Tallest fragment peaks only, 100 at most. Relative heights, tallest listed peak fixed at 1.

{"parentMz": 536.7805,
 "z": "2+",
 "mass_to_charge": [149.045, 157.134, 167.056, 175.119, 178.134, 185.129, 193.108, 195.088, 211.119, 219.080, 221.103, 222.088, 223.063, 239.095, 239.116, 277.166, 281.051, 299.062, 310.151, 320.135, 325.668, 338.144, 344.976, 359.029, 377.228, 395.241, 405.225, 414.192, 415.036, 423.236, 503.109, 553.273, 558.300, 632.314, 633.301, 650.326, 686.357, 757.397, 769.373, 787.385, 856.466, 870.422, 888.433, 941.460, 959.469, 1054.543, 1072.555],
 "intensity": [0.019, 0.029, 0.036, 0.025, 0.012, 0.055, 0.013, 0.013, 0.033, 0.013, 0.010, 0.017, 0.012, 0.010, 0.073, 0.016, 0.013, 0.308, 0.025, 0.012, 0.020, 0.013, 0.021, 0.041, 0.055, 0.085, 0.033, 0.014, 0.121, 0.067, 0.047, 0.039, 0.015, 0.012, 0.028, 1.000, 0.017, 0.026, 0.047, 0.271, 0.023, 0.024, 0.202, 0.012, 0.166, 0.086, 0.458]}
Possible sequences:
1) IATHPSYQR: 99%
Modifications: none
Elemental formula: C47H73N15O14
Calculated mass: 1071.5461 Da
Error: +0.3 ppm
Backbone bonds with an ion: 6 of 8
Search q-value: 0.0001
Fragment annotation: y1 = 175.12, y4 = 553.27, y5 = 650.33, y5 2+ = 325.67, y6 = 787.39, y7 = 888.43, y8 = 959.47, b2 = 185.13, b4 = 423.24, y5-H2O = 632.31, y5-NH3 = 633.30, y6-H2O = 769.37, y7-H2O = 870.42, y8-H2O = 941.46, b4-H2O = 405.23, a2 = 157.13, a4 = 395.24, parent = 1072.56, internal TH-CO = 211.12, internal TH-H2O = 221.10, internal TH = 239.12, internal ATH = 310.15

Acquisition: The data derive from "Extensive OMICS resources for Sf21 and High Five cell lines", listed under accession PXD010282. The study's record names Spodoptera frugiperda and Trichoplusia ni. Sample conditions: strain: High Five; material: cells; extract: tryptic peptides, high pH reversed-phase prefractionated; method: MaxQuant Andromeda peak list, HCD FTMS. Peptides were generated by digestion with trypsin. Processing: isotope clusters collapsed and converted to charge 1; other peaks left as measured.